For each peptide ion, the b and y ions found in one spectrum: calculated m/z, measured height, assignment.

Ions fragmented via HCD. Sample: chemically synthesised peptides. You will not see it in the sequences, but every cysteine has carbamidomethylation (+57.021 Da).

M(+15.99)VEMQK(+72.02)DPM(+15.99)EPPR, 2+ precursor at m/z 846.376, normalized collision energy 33
175.119 / 390 "y1"
247.111 / 359 "b2"
272.172 / 81 "y2"
369.224 / 999 "y3"
376.154 / 529 "b3"
498.267 / 74 "y4"
742.355 / 539 "y6"
857.382 / 182 "y7"
1057.498 / 145 "y8"
1185.557 / 77 "y9"
1316.597 / 158 "y10"
1445.640 / 137 "y11"

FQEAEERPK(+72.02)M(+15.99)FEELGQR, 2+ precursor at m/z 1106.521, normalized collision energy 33
175.119 / 290 "y1"
276.134 / 174 "b2"
303.178 / 45 "y2"
360.199 / 64 "y3"
405.177 / 85 "b3"
473.283 / 264 "y4"
476.214 / 59 "b4"
602.326 / 999 "y5"
731.368 / 79 "y6"
739.875 / 90 "y11²⁺"
804.396 / 115 "y12²⁺"
878.437 / 58 "y7"
890.400 / 140 "b7"
904.436 / 112 "y14²⁺"
1322.641 / 78 "y10"

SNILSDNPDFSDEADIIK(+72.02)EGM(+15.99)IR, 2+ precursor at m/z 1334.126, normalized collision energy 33
175.119 / 105 "y1"
202.082 / 999 "b2"
288.203 / 55 "y2"
315.166 / 806 "b3"
492.260 / 266 "y4"
515.282 / 64 "b5"
621.302 / 250 "y5"
744.352 / 64 "b7"
821.419 / 333 "y6"
934.503 / 268 "y7"
1047.587 / 116 "y8"
1162.614 / 167 "y9"
1233.651 / 127 "y10"
1362.693 / 86 "y11"
1477.720 / 82 "y12"
1564.752 / 140 "y13"
1711.821 / 63 "y14"
1923.900 / 112 "y16"

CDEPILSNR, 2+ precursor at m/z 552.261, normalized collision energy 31
175.119 / 189 "y1"
276.065 / 504 "b2"
289.162 / 69 "y2"
301.685 / 5 "y5²⁺"
350.211 / 149 "y6²⁺"
376.194 / 280 "y3"
405.107 / 303 "b3"
414.732 / 7 "y7²⁺"
472.246 / 44 "y8²⁺"
489.278 / 280 "y4"
502.160 / 34 "b4"
602.362 / 145 "y5"
615.244 / 32 "b5"
699.415 / 999 "y6"
728.328 / 10 "b6"
815.360 / 1 "b7"
828.457 / 209 "y7"
943.484 / 109 "y8"

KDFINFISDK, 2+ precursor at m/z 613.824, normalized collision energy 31
147.113 / 999 "y1"
244.129 / 503 "b2"
262.140 / 582 "y2"
349.172 / 640 "y3"
383.200 / 122 "b6²⁺"
462.256 / 283 "y4"
504.282 / 99 "b4"
609.324 / 189 "y5"
723.367 / 343 "y6"
765.393 / 149 "b6"
836.451 / 311 "y7"
878.477 / 231 "b7"
965.509 / 345 "b8"
983.520 / 449 "y8"
1080.536 / 93 "b9"
1098.547 / 491 "y9"

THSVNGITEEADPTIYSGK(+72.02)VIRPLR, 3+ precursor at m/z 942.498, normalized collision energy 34
175.119 / 71 "y1"
239.114 / 468 "b2"
288.203 / 8 "y2"
326.146 / 175 "b3"
385.256 / 52 "y3"
425.214 / 30 "b4"
539.257 / 36 "b5"
549.343 / 8 "y9²⁺"
596.279 / 31 "b6"
630.875 / 20 "y10²⁺"
687.417 / 9 "y11²⁺"
709.363 / 36 "b7"
786.467 / 999 "y13²⁺"
810.410 / 8 "b8"
843.981 / 15 "y14²⁺"
879.499 / 19 "y15²⁺"
1008.542 / 37 "y17²⁺"
1010.647 / 8 "y8"
1059.066 / 113 "y18²⁺"
1068.496 / 8 "b10"
1115.608 / 18 "y19²⁺"
1144.118 / 79 "y20²⁺"
1201.140 / 75 "y21²⁺"
1250.674 / 87 "y22²⁺"
1254.560 / 31 "b12"
1260.742 / 13 "y10"
1294.190 / 200 "y23²⁺"
1571.927 / 46 "y13"

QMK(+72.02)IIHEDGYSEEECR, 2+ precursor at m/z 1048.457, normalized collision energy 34
175.119 / 509 "y1"
260.106 / 170 "b2"
460.222 / 999 "b3"
573.307 / 123 "b4"

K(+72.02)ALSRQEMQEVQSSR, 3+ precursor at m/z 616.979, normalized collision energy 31
175.119 / 181 "y1"
239.124 / 28 "y4²⁺"
272.160 / 430 "b2"
288.659 / 71 "y5²⁺"
314.692 / 29 "b5²⁺"
349.183 / 155 "y3"
378.722 / 64 "b6²⁺"
385.245 / 181 "b3"
443.243 / 401 "b7²⁺"
472.277 / 14 "b4"
477.242 / 479 "y4"
482.729 / 24 "y8²⁺"
508.763 / 97 "b8²⁺"
572.793 / 137 "b9²⁺"
576.310 / 270 "y5"
628.378 / 30 "b5"
637.314 / 147 "b10²⁺"
686.848 / 18 "b11²⁺"
689.331 / 52 "y11²⁺"
705.353 / 485 "y6"
732.847 / 363 "y12²⁺"
756.436 / 69 "b6"
789.389 / 999 "y13²⁺"
794.393 / 6 "b13²⁺"
824.907 / 639 "y14²⁺"
833.411 / 350 "y7"
885.479 / 258 "b7"
964.452 / 122 "y8"
1016.519 / 196 "b8"
1093.494 / 5 "y9"
1144.578 / 67 "b9"
1221.553 / 8 "y10"
1273.620 / 70 "b10"
1372.689 / 26 "b11"

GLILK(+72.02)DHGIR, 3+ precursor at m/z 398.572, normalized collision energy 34
171.113 / 239 "b2"
175.119 / 857 "y1"
241.645 / 143 "y4²⁺"
284.197 / 33 "b3"
288.203 / 180 "y2"
299.159 / 54 "y5²⁺"
345.224 / 319 "y3"
399.217 / 720 "y6²⁺"
455.759 / 397 "y7²⁺"
482.283 / 999 "y4"
512.301 / 91 "y8²⁺"
597.310 / 798 "y5"
797.426 / 619 "y6"
910.510 / 225 "y7"

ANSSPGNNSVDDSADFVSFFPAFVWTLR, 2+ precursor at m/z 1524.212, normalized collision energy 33
175.119 / 297 "y1"
389.251 / 70 "y3"
575.330 / 330 "y4"
674.398 / 351 "y5"
821.467 / 162 "y6"
829.344 / 188 "b9"
892.504 / 116 "y7"
989.557 / 999 "y8"
1136.625 / 330 "y9"
1283.693 / 100 "y10"
1370.726 / 481 "y11"
1469.794 / 115 "y12"
1616.862 / 98 "y13"

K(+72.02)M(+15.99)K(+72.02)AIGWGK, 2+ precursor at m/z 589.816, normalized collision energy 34
147.113 / 999 "y1"
204.134 / 516 "y2"
348.159 / 250 "b2"
390.214 / 88 "y3"
416.240 / 128 "y7²⁺"
447.235 / 404 "y4"
548.275 / 97 "b3"
560.319 / 229 "y5"
619.312 / 157 "b4"
631.356 / 144 "y6"
831.472 / 354 "y7"
978.508 / 156 "y8"

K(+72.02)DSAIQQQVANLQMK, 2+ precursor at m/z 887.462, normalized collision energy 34
147.113 / 391 "y1"
278.153 / 274 "y2"
316.150 / 886 "b2"
403.182 / 999 "b3"
406.212 / 257 "y3"
474.219 / 637 "b4"
519.296 / 417 "y4"
587.304 / 195 "b5"
633.339 / 450 "y5"
704.376 / 946 "y6"
715.362 / 97 "b6"
803.444 / 302 "y7"
843.421 / 133 "b7"
931.503 / 324 "y8"
1059.562 / 382 "y9"
1187.620 / 536 "y10"
1300.704 / 345 "y11"
1371.741 / 171 "y12"
1458.773 / 130 "y13"